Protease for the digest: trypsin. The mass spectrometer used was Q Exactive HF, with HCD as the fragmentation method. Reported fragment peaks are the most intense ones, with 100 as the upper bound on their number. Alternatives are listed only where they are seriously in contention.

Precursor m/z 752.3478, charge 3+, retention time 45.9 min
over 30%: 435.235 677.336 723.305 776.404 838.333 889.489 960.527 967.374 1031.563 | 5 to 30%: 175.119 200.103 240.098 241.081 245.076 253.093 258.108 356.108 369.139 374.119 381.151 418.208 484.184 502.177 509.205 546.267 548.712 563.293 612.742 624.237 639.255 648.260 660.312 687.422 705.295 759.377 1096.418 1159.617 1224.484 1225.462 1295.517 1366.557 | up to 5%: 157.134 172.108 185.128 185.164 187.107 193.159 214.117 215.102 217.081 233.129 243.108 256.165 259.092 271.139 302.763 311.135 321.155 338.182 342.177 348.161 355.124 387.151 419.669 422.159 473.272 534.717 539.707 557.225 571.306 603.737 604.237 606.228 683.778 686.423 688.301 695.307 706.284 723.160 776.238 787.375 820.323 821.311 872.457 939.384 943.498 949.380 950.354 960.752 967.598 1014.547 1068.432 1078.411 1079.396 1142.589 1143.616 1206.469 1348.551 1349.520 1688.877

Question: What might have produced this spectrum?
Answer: DHQQDVDEEQAAIVNQPYR, 98%

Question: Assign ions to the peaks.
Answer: y6 776.404, y7 889.489, y8 960.527, y5 677.336, b6 723.305, b8 967.374, y9 1031.563, y3 435.235, b7 838.333, b9 1096.418, b5 624.237, b11^2+ 648.260, internal EQ-H2O 240.098, y3-NH3 418.208, b12 1366.557, internal DE 245.076, b9^2+ 548.712, b2 253.093, y1 175.119, y4 563.293, b3 381.151, internal DEE 374.119, b4 509.205, internal EQ 258.108, b10^2+ 612.742, b11 1295.517, y10 1159.617, b10 1224.484, y5-NH3 660.312, internal EE-H2O 241.081, internal DEEQ 502.177, b11-H2O^2+ 639.255, y6-NH3 759.377, internal QA 200.103, y4-NH3 546.267, internal EEQ-H2O 369.139, b6-H2O 705.295, internal DEE-H2O 356.108, y7-NH3 872.457, b12^2+ 683.778, a6 695.307, internal EE 259.092, b6-NH3 706.284, b9-H2O 1078.411, internal AI-CO 157.134, internal DE-CO 217.081, b7-NH3 821.311, y10-NH3 1142.589, b8-NH3 950.354, b10-H2O^2+ isotope 604.237, b12-NH3 1349.520, b5-H2O 606.228, internal EEQ 387.151, b10-H2O^2+ 603.737, y8-NH3 943.498, b7-H2O 820.323, b9-H2O^2+ 539.707, internal DV 215.102, b9-NH3 1079.396, b7^2+ 419.669, internal AI 185.128, internal DV-CO 187.107, internal QAA 271.139, internal NQ 243.108, y2-NH3 321.155, internal AAI 256.165, y2 338.182, internal VN 214.117, a8 939.384, internal QA-CO 172.108, b12-H2O 1348.551, b10-H2O 1206.469, internal VNQ 342.177

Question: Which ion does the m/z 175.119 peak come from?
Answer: m/z 175.119 is due to y1, that is, the last residue (R), charge 1+.

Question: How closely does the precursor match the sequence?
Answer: Error -1.5 ppm vs. calculated m/z 752.3490.

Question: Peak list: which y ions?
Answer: y1, y2, y3, y4, y5, y6, y7, y8, y9 and y10.